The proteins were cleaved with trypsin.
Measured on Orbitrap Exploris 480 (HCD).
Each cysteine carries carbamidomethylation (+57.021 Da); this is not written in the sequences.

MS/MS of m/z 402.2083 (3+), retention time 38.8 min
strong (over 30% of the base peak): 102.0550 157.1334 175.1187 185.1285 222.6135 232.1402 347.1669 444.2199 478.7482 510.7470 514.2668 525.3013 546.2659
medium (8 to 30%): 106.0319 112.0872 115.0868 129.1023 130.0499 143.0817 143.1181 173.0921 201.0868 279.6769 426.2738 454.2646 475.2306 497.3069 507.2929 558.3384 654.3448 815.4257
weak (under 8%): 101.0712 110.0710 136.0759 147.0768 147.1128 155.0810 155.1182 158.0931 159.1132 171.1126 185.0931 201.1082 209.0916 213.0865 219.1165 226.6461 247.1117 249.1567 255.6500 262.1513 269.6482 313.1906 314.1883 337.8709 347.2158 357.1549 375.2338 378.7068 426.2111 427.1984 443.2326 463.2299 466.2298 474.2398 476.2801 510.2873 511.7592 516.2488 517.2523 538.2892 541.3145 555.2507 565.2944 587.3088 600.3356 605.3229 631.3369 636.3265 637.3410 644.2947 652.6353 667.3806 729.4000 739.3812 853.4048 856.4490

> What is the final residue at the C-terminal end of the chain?
Arginine, R.

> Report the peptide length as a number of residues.
Number of residues: 10.

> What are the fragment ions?
- y1, 175.1187
- y4++, 279.6769
- y7++, 475.2306
- y8++, 510.7470
- y9++, 546.2659
- b2, 185.1285
- y1-NH3, 158.0931
- y4-NH3, 541.3145
- y7-CH4SO++, 443.2326
- y8-CH4SO++, 478.7482
- y9-CH4SO++, 514.2668
- a2, 157.1334
- E immonium, 102.0550
- R-NH3 immonium, 112.0872

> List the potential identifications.
- LAAEM(ox)DNLRR (prob. 0.98)

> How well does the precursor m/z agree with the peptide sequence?
theoretical_mz=402.2083; error=+0.1 ppm.

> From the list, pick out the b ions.
b2.

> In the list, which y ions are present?
y1, y4, y7, y8 and y9.

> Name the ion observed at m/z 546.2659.
That peak, m/z 546.2659, is y9++: the last 9 residues (AAEMDNLRR), charge 2+.